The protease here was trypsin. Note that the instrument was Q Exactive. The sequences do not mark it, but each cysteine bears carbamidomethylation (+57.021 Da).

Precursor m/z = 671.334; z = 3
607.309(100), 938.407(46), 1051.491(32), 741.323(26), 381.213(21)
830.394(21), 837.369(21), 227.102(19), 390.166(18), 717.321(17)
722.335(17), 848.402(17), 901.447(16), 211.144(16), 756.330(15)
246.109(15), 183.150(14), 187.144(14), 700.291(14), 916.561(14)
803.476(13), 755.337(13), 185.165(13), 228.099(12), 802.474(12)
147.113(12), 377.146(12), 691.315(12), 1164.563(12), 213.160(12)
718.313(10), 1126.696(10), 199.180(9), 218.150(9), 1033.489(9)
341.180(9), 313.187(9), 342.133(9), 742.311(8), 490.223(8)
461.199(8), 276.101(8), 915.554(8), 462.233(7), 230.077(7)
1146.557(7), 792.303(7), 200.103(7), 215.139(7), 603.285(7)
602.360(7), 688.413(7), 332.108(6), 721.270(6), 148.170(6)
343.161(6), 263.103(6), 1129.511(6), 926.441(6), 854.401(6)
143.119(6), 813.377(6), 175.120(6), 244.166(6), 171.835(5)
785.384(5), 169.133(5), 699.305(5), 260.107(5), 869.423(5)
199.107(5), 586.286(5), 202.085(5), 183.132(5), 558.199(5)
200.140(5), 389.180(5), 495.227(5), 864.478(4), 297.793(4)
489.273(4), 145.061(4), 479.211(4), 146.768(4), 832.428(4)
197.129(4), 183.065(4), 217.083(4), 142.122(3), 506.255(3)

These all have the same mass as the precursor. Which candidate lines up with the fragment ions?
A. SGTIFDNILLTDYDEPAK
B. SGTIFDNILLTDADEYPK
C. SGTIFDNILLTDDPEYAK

C, i.e. SGTIFDNILLTDDPEYAK.

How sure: 99%
Annotation:
m/z 145.061: b2
m/z 147.113: y1
m/z 187.144: internal TI-CO
m/z 197.129: internal TI-H2O
m/z 199.107: internal PE-CO
m/z 200.140: y2-H2O
m/z 215.139: internal TI
m/z 217.083: internal TD
m/z 218.150: y2
m/z 227.102: internal PE
m/z 228.099: b3-H2O
m/z 230.077: internal DN
m/z 246.109: b3
m/z 263.103: internal FD
m/z 332.108: internal TDD
m/z 341.180: b4-H2O
m/z 343.161: internal DNI
m/z 377.146: internal FDN
m/z 381.213: y3
m/z 390.166: internal PEY
m/z 461.199: y8-NH3++
m/z 506.255: b5
m/z 603.285: b6-H2O
m/z 607.309: y5
m/z 717.321: b7-H2O
m/z 718.313: b7-NH3
m/z 722.335: y6
m/z 830.394: b8-H2O
m/z 837.369: y7
m/z 848.402: b8
m/z 938.407: y8
m/z 1033.489: y9-H2O
m/z 1051.491: y9
m/z 1146.557: y10-H2O
m/z 1164.563: y10